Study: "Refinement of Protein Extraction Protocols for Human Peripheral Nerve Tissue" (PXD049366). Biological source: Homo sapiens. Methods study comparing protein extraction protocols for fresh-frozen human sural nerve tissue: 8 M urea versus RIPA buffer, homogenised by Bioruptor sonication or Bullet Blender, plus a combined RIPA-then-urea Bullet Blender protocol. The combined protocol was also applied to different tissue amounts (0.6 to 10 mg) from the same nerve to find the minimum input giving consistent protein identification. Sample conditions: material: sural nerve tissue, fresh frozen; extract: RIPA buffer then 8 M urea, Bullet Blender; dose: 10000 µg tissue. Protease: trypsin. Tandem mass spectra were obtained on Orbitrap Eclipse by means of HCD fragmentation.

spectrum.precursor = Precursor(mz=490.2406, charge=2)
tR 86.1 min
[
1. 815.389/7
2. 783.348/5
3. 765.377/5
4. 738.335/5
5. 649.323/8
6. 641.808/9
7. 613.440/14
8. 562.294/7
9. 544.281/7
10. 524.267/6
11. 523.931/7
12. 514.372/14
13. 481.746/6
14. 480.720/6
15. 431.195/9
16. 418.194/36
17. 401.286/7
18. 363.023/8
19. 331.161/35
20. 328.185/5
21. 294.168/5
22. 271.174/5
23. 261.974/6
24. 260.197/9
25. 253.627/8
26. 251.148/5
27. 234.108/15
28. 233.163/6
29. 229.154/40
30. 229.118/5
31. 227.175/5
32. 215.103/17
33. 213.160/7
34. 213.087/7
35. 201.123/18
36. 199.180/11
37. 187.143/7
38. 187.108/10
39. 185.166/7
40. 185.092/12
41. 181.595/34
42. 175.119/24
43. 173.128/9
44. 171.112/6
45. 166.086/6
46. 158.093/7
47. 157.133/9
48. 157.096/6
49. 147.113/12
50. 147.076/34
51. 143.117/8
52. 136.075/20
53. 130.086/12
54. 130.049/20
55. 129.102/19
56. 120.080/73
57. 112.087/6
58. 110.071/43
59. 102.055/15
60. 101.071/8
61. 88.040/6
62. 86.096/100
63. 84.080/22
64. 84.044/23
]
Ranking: {"VDLSFSPSQ": "99%"}
Modified residues: none
Formula: C43H66N10O16
Share of listed intensity explained: 50%
Bonds covered: 6 of 8
Protein: Alpha-2-macroglobulin (A2M, P01023)
Organism: Homo sapiens
Assigned peaks: [(86.096, "immonium L/I"), (120.080, "immonium F"), (418.194, "y4"), (331.161, "y3"), (147.076, "y1"), (84.044, "immonium Q-17"), (130.049, "y1-17"), (201.123, "int LS"), (215.103, "b2"), (234.108, "y2"), (185.092, "int SP"), (187.108, "a2"), (173.128, "int LS-28"), (101.071, "immonium Q"), (649.323, "b6"), (562.294, "b5"), (544.281, "b5-18"), (815.389, "b8-18"), (88.040, "immonium D"), (157.096, "int SP-28"), (765.377, "y7"), (229.118, "int DL"), (328.185, "b3")]